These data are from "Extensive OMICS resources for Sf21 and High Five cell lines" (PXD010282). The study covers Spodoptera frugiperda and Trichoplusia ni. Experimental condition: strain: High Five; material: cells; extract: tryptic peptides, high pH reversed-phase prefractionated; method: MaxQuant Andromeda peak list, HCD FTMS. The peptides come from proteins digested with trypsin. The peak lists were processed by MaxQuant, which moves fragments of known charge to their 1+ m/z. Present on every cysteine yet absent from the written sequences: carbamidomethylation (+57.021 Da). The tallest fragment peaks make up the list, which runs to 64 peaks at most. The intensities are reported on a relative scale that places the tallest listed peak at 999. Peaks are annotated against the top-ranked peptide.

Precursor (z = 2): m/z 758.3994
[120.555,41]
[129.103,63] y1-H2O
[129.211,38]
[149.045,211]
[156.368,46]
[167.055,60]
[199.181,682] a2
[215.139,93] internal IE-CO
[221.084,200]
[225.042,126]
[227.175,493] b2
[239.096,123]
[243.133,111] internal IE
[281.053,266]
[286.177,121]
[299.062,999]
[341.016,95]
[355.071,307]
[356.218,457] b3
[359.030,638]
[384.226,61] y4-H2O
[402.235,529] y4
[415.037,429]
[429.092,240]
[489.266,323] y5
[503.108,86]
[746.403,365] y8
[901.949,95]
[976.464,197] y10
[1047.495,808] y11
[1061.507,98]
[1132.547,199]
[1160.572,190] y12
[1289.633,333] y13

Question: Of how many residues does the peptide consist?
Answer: Residue count: 15.

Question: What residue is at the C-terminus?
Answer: That is lysine (K).

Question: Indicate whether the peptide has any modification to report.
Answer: Modifications to report: none.

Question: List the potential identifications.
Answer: LIEIADDGTVSPASK, 0.99

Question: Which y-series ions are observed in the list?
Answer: y4, y5, y8, y10, y11, y12 and y13.